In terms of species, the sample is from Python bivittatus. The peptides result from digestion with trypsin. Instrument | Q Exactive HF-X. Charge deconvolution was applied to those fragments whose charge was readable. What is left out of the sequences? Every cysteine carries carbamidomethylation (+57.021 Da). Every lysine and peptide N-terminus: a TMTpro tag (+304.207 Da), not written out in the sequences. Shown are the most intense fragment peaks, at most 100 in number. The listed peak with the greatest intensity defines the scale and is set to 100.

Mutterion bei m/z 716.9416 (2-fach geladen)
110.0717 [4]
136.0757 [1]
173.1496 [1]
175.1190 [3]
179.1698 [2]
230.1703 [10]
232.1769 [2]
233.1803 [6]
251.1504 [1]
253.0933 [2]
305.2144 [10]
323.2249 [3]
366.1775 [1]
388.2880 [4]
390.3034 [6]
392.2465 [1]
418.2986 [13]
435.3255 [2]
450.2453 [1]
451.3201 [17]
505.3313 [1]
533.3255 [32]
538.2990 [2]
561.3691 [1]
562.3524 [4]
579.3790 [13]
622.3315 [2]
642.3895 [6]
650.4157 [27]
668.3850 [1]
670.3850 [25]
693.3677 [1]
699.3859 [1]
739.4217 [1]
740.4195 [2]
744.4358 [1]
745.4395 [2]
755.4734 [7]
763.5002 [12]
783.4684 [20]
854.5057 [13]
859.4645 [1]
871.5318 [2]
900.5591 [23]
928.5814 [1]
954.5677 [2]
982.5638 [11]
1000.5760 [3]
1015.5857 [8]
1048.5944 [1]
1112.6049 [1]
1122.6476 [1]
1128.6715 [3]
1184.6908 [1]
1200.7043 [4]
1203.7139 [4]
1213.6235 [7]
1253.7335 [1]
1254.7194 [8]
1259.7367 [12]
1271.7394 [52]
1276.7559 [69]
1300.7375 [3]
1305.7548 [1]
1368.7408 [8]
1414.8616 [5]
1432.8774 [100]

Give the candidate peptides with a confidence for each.
  LDHLAQK | 99%

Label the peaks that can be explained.
451.3201	y1
579.3790	y2
650.4157	y3
763.5002	y4
900.5591	y5
1015.5857	y6
418.2986	b1
533.3255	b2
670.3850	b3
783.4684	b4
854.5057	b5
982.5638	b6
561.3691	y2-H2O
562.3524	y2-NH3
390.3034	a1
505.3313	a2
642.3895	a3
755.4734	a4
954.5677	a6
1432.8774	prec
366.1775	DHL internal
450.2453	HLAQ internal
110.0717	imm H
305.2144	whole tag

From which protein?
Alpha-actinin-1 isoform X4 (ACTN1, A0A9F2QB36), residues 392 to 398.